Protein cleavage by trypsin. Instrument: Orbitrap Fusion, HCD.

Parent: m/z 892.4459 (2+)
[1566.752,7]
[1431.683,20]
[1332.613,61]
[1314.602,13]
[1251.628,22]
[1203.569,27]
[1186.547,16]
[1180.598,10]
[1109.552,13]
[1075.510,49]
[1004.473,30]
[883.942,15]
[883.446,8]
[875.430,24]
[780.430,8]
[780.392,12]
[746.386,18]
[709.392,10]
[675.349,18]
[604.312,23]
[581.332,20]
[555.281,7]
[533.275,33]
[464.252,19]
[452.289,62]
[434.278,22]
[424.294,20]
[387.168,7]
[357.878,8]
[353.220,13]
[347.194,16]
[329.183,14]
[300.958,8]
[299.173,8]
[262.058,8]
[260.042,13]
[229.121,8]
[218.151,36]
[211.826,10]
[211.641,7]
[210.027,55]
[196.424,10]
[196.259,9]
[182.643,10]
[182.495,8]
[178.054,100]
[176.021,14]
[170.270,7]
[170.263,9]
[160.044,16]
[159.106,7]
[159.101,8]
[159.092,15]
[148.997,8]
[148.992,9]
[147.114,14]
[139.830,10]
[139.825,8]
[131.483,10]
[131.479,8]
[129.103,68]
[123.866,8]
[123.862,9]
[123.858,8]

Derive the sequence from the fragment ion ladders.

Taking the precursor at m/z 892.4459 with its charge of 2+, we get a neutral mass of 1782.877 Da.

Starting from water plus a proton (19.018), the y series reads from the C-terminus:
y1 147.114: +128.096 = K
y2 218.151: +71.037 = A
y3 347.194: +129.043 = E
y4 533.275: +186.081 = W
y5 604.312: +71.037 = A
y6 675.349: +71.037 = A
y7 746.386: +71.037 = A
y8 875.430: +129.044 = E
y9 1004.473: +129.043 = E
y10 1075.510: +71.037 = A
y11 1203.569: +128.059 = Q
y12 1332.613: +129.044 = E
y13 1431.683: +99.070 = V
From the last y ion to the intact peptide (MH+): 352.20 = a gap, left open

b ladder, read from the N-terminal end, beginning with a proton (1.007):
b 353.220: +352.213 = a gap, left open
b 452.289: +99.069 = V
b 581.332: +129.043 = E
b 709.392: +128.060 = Q
b 780.430: +71.038 = A
b 1109.552: +329.122 = a gap, left open
b 1180.598: +71.046 = A
b 1251.628: +71.030 = A
b 1566.752: +315.124 = a gap, perhaps E + W
Subtracting water and the last b ion from MH+: 199.12 = a gap, perhaps A + K

Putting the steps together: <gap 352.213>VEQAEEAAAWEAK. This is not a full sequence.

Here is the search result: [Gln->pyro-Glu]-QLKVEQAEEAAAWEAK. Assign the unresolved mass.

[Gln->pyro-Glu]-QLK weighs 352.211, for the gap of 352.213.
The peptide's calculated mass is 1782.879 Da.

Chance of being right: 0.99
Labelled peaks:
m/z 129.103: y1-18
m/z 147.114: y1
m/z 159.092: imm. W
m/z 218.151: y2
m/z 229.121: internal VE
m/z 329.183: y3-18
m/z 347.194: y3
m/z 353.220: b3
m/z 387.168: internal AWE
m/z 424.294: a4
m/z 434.278: b4-18
m/z 452.289: b4
m/z 533.275: y4
m/z 555.281: b10^2+
m/z 581.332: b5
m/z 604.312: y5
m/z 675.349: y6
m/z 709.392: b6
m/z 746.386: y7
m/z 780.392: y14^2+
m/z 780.430: b7
m/z 875.430: y8
m/z 883.446: p-18^2+
m/z 883.942: p-17^2+
m/z 1004.473: y9
m/z 1075.510: y10
m/z 1109.552: b10
m/z 1180.598: b11
m/z 1186.547: y11-17
m/z 1203.569: y11
m/z 1251.628: b12
m/z 1314.602: y12-18
m/z 1332.613: y12
m/z 1431.683: y13
m/z 1566.752: b14